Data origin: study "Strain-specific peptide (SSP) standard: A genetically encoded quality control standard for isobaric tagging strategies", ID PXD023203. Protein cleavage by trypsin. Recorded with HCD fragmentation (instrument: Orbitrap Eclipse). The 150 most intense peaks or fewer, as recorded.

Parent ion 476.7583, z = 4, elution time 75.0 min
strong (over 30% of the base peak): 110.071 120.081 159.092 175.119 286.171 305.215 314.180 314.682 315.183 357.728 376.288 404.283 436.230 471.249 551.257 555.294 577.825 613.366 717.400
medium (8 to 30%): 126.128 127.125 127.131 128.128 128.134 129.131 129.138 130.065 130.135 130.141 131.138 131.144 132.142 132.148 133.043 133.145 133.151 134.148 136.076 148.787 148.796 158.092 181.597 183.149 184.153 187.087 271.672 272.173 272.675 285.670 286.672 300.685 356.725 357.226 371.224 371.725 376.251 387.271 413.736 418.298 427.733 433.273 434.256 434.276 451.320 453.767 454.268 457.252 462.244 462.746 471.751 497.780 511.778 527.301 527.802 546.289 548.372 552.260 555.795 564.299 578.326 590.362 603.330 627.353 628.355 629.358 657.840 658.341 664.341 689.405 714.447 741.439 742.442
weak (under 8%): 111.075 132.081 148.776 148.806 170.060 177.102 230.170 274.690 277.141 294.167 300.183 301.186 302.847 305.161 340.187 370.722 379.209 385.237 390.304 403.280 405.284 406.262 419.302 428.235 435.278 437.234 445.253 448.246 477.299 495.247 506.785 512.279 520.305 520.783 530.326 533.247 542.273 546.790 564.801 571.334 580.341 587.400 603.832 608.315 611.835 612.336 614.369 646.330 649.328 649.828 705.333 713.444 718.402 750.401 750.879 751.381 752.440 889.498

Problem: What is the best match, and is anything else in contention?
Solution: [TMTpro]-AFGHHSVSLLDGGFR
Conf.: 0.98

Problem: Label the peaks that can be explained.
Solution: 110.071: immonium H | 111.075: immonium H isotope | 120.081: immonium F | 126.128: tag reporter | 127.125: tag reporter | 127.131: tag reporter | 128.128: tag reporter | 128.134: tag reporter | 129.131: tag reporter | 129.138: tag reporter | 130.135: tag reporter | 130.141: tag reporter | 131.138: tag reporter | 131.144: tag reporter | 132.142: tag reporter | 132.148: tag reporter | 133.145: tag reporter | 133.151: tag reporter | 134.148: tag reporter | 158.092: y1-17 | 175.119: y1 | 181.597: y3-17(2+) | 305.161: y2-17 | 305.215: tag ion | 376.251: b1 | 379.209: y3 | 427.733: b5(2+) | 428.235: b5(2+) isotope | 436.230: y4 | 437.234: y4 isotope | 462.244: b6-18(2+) | 462.746: b6-18(2+) isotope | 471.249: b6(2+) | 471.751: b6(2+) isotope | 511.778: b7-18(2+) | 512.279: b7-18(2+) isotope | 520.783: b7(2+) | 533.247: y5-18 | 551.257: y5 | 552.260: y5 isotope | 555.294: b8-18(2+) | 555.795: b8-18(2+) isotope | 564.299: b8(2+) | 564.801: b8(2+) isotope | 580.341: b3 | 611.835: b9-18(2+) | 646.330: y6-18 | 664.341: y6 | 689.405: a4 | 717.400: b4 | 718.402: b4 isotope

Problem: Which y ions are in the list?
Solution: y1, y3, y4, y5 and y6.